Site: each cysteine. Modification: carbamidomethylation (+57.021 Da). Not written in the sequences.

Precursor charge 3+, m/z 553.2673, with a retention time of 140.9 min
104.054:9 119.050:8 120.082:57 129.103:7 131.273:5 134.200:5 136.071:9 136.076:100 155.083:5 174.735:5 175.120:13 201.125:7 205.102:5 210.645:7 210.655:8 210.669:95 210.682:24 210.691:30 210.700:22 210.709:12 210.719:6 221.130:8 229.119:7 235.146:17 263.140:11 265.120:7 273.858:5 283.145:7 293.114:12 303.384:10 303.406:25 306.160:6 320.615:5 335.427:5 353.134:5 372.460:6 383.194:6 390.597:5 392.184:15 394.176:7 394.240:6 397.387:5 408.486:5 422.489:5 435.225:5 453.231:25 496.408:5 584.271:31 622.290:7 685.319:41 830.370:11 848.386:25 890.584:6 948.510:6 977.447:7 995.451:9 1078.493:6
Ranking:
1) VYEVATFYTMFMR 99%
Backbone bonds with an ion: 9 of 12 | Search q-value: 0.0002 | Source protein: GH08937p (ND-24, Q7JYN2) | Organism: Drosophila melanogaster
Annotation: y1 (175.12); y2 (306.16); y3 (453.23); y4 (584.27); y5 (685.32); y6 (848.39); y7 (995.45); b2 (263.14); b3 (392.18); y6-H2O (830.37); y7-H2O (977.45); y8-H2O (1078.49); a2 (235.15); int. EV-CO (201.13); int. EV (229.12); int. YT (265.12); int. YE (293.11); M immonium (104.05); F immonium (120.08); Y immonium (136.08)

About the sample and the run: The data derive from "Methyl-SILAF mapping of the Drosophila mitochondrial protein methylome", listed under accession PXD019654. Sampled organism(s): Drosophila melanogaster. The peptides result from digestion with trypsin. Fragmentation mode: HCD.